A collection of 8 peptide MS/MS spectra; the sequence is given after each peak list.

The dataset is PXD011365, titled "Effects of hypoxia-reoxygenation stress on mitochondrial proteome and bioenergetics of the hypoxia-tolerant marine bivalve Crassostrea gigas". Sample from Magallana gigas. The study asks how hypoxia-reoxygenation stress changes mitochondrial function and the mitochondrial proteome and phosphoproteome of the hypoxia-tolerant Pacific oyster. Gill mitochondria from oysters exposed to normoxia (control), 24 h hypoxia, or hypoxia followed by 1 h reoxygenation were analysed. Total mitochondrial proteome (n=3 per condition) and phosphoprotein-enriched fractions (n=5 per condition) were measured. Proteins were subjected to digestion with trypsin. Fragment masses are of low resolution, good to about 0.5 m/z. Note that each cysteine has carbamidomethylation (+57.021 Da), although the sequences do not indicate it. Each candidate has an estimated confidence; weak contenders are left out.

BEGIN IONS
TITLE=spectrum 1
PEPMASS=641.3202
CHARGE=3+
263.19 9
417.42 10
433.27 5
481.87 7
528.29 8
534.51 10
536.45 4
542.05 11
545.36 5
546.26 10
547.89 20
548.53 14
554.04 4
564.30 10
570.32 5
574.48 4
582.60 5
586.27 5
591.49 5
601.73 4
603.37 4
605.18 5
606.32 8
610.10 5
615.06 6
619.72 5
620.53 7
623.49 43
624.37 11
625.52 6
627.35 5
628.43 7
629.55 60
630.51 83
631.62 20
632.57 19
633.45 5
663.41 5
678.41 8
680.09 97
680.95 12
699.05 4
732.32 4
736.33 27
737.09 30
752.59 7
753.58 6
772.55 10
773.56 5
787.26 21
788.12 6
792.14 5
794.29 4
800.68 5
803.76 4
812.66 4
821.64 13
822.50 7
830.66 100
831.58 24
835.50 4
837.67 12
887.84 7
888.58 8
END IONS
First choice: FDSTLVGLQDALDDEKR, probability 99%
Theoretical neutral mass: 1920.9429 Da
Bonds covered: 6 of 16
Stretches of unproven order: F1-D2, G7-L8, Q9-R17
Peaks accounted for: b2 = 263.19 | b8 2+ = 417.42 | y9 2+ = 545.36 | b5-H2O = 546.26 | b5 = 564.30 | y11 2+ = 630.51 | b6 = 663.41 | y12 2+ = 680.09 | y13 2+ = 736.33 | y14 2+ = 787.26 | y15-H2O 2+ = 821.64 | y15 2+ = 830.66

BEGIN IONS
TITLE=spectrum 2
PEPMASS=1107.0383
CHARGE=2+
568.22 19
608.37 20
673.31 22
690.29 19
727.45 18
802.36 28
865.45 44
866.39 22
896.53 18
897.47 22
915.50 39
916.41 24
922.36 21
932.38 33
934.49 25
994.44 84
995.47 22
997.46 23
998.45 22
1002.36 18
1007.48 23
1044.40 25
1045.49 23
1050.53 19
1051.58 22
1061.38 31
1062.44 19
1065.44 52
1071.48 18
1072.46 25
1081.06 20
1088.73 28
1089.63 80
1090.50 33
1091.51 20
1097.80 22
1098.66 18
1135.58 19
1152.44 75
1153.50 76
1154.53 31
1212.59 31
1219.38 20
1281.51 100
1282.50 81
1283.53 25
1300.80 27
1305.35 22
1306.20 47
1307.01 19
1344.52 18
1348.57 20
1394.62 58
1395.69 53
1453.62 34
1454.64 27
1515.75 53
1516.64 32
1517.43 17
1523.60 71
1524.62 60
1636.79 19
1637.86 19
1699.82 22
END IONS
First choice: FDSNLLEIESAEEQNFVTK, probability 99%
Theoretical neutral mass: 2212.0536 Da
Bonds covered: 9 of 18
Protein: Macrophage mannose receptor 1 (A0A8W8K803)
Stretches of unproven order: F1-L5, E13-Q14, N15-K19
Peaks accounted for: y5 = 608.37 | b6-NH3 = 673.31 | b6 = 690.29 | b7-NH3 = 802.36 | y7 = 865.45 | y7 13C = 866.39 | b8 = 932.38 | y8 = 994.44 | y8 13C = 995.47 | b9-NH3 = 1044.40 | b9 = 1061.38 | b9 13C = 1062.44 | y9 = 1065.44 | parent-H2O 2+ = 1097.80 | y10 = 1152.44 | b11 = 1219.38 | y11 = 1281.51 | y11 13C = 1282.50 | b12 = 1348.57 | y12 = 1394.62 | y12 13C = 1395.69 | y13 = 1523.60 | y13 13C = 1524.62 | y14 = 1636.79 | y14 13C = 1637.86

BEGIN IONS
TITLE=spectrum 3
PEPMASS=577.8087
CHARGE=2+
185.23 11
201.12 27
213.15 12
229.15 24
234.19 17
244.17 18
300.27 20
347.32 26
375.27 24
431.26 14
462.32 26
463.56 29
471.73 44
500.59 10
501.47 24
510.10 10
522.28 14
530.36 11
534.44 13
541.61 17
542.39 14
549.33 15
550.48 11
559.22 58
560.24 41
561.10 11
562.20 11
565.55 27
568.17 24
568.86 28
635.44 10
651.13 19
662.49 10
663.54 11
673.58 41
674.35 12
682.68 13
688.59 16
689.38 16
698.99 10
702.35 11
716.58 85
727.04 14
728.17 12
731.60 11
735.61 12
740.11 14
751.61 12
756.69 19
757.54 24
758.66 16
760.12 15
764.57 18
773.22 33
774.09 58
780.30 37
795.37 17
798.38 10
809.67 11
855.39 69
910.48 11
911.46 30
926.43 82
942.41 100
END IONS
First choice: VIFCLFMPK, probability 99%
Theoretical neutral mass: 1153.6028 Da
Bonds covered: 6 of 8
Stretches of unproven order: V1-I2, P8-K9
Peaks accounted for: a2 = 185.23 | b2 = 213.15 | y2 = 244.17 | y3 = 375.27 | y7 2+ = 471.73 | y4 = 522.28 | parent-H2O 2+ = 568.86 | y5 = 635.44 | b6 = 780.30 | y6 = 795.37 | b7 = 911.46 | y7 = 942.41

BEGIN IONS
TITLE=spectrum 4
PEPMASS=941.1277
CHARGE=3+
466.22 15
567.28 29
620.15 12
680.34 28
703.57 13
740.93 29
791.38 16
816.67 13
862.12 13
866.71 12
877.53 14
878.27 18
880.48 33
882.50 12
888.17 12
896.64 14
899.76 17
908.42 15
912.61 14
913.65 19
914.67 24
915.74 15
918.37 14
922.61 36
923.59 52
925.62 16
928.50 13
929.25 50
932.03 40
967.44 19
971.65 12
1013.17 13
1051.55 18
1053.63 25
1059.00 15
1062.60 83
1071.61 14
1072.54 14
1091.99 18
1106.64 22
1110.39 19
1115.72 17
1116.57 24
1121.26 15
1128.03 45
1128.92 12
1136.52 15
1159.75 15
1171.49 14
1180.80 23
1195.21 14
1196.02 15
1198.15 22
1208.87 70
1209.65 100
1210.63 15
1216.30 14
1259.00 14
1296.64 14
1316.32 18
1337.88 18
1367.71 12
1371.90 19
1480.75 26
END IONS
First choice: QDFTYNEAVEVAITCLSTVLSADFK, probability 90%
Theoretical neutral mass: 2820.3528 Da
Bonds covered: 11 of 24
Stretches of unproven order: Q1-F3, T4-V9, E10-V11, C15-L16, T18-V19, A22-K25
Peaks accounted for: y5 = 567.28 | y6 = 680.34 | b13 2+ = 740.93 | b14 2+ = 791.38 | y16 2+ = 877.53 | y8 = 880.48 | y9 = 967.44 | b17 2+ = 971.65 | b18-H2O 2+ = 1013.17 | b19-H2O 2+ or y10-H2O = 1062.60 | b19 2+ = 1071.61 | b20 2+ = 1128.03 | b21 2+ = 1171.49 | b22-H2O 2+ = 1198.15 | y22 2+ = 1216.30 | b11 = 1296.64 | b12 = 1367.71 | b13 = 1480.75

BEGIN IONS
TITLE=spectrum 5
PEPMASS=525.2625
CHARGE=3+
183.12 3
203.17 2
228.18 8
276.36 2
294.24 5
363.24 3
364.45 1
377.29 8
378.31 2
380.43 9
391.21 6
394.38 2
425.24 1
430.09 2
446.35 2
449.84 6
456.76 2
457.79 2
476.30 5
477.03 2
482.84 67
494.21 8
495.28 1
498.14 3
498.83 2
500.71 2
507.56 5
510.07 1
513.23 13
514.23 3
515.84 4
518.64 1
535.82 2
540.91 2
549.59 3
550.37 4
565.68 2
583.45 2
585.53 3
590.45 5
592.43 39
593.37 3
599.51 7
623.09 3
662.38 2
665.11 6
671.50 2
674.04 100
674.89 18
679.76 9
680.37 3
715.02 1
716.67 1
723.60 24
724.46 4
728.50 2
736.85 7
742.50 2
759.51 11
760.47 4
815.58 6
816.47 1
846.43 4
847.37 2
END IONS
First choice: GAVYMGHVPDAVTTR, probability 99%
Theoretical neutral mass: 1572.7719 Da
Bonds covered: 6 of 14
Stretches of unproven order: G1-A2, M5-V8, P9-A11, T13-R15
Peaks accounted for: b3 = 228.18 | a4 = 363.24 | y3 = 377.29 | y3 13C = 378.31 | y7 2+ = 380.43 | b4 = 391.21 | y4 = 476.30 | y13 3+ = 482.84 | y11 2+ = 592.43 | b12 2+ = 599.51 | y12 2+ = 674.04 | y13 2+ = 723.60 | y7 = 759.51 | y7 13C = 760.47 | b8 = 815.58 | b8 13C = 816.47

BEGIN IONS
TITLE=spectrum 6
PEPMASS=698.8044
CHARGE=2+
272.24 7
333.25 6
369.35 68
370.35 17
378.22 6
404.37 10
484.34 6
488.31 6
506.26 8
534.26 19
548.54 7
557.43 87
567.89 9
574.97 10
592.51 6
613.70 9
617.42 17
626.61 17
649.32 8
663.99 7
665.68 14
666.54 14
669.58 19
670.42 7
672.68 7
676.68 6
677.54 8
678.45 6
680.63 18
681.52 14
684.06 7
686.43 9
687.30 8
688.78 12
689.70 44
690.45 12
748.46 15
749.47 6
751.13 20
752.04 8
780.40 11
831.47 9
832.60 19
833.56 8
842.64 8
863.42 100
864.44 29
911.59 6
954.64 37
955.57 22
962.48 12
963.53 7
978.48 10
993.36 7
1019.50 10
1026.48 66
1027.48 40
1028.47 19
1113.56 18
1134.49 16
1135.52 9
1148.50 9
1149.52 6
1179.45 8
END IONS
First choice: FDDGVDMNVADAK, probability 99%
Theoretical neutral mass: 1395.5976 Da
Bonds covered: 9 of 12
Stretches of unproven order: F1-D2, N8-V9, A12-K13
Peaks accounted for: y3 = 333.25 | b3 = 378.22 | y4 = 404.37 | a5 = 506.26 | b5 = 534.26 | y11 2+ = 567.89 | y6 = 617.42 | b6 = 649.32 | parent-H2O 2+ = 689.70 | y7 = 748.46 | y7 13C = 749.47 | b7 = 780.40 | y8 = 863.42 | y8 13C = 864.44 | y9 = 962.48 | y9 13C = 963.53 | b9 = 993.36 | y10 = 1019.50 | y11 = 1134.49 | y11 13C = 1135.52 | b11 = 1179.45

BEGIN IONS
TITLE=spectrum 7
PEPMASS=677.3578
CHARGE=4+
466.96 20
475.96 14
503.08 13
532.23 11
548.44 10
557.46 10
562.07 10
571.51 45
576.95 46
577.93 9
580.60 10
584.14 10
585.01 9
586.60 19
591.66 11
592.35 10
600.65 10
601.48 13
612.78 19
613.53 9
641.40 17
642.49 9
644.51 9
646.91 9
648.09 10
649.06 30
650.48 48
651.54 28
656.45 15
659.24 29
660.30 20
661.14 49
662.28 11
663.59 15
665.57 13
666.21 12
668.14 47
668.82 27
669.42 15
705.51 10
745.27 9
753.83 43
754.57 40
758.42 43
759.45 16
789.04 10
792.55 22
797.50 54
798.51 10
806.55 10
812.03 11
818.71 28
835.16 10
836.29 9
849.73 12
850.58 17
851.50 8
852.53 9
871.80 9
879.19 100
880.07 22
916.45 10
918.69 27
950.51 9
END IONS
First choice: YRETLTSVYSPLPAEKIPADSSPGK, probability 99%
Theoretical neutral mass: 2705.3912 Da
Bonds covered: 8 of 24
Stretches of unproven order: Y1-V8, S10-P11, A14-K16, A19-K25
Peaks accounted for: b4-H2O or y16 3+ = 532.23 | b9 2+ = 557.46 | y13 2+ = 649.06 | b17 3+ = 650.48 | y7 = 661.14 | y7 13C = 662.28 | y14 2+ = 705.51 | y15 2+ or y22 3+ = 753.83 | b13 2+ = 754.57 | y8 = 758.42 | y8 13C = 759.45 | y16 2+ = 797.50 | y17 2+ = 879.19 | b16 2+ = 918.69 | b8 = 950.51

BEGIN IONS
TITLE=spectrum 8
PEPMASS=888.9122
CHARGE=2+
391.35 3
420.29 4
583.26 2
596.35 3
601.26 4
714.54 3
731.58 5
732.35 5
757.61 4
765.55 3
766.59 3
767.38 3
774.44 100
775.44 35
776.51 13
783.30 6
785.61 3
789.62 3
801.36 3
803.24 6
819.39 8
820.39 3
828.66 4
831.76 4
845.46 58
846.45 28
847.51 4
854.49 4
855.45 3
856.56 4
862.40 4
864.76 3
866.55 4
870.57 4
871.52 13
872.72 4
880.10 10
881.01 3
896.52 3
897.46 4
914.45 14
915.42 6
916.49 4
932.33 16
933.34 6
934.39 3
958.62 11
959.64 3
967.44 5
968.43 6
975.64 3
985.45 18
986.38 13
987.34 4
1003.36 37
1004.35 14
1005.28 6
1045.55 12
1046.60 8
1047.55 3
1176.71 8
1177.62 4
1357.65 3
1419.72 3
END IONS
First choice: DGGQGGEMSIAPGTVSSAR, probability 99%
Theoretical neutral mass: 1775.8108 Da
Bonds covered: 7 of 18
Stretches of unproven order: D1-Q4, G5-E7, P12-V15, S16-R19
Peaks accounted for: y4 = 420.29 | b7-H2O = 583.26 | b7 = 601.26 | b8 = 732.35 | y8 = 774.44 | y8 13C = 775.44 | b9-H2O = 801.36 | b9 = 819.39 | b9 13C = 820.39 | y9 = 845.46 | y9 13C = 846.45 | parent-H2O 2+ = 880.10 | b10-H2O = 914.45 | b10 = 932.33 | b10 13C = 933.34 | y10 = 958.62 | y10 13C = 959.64 | b11-H2O = 985.45 | b11 = 1003.36 | b11 13C = 1004.35 | y11 = 1045.55 | y11 13C = 1046.60 | y12 = 1176.71 | y12 13C = 1177.62 | b15 = 1357.65 | y15 = 1419.72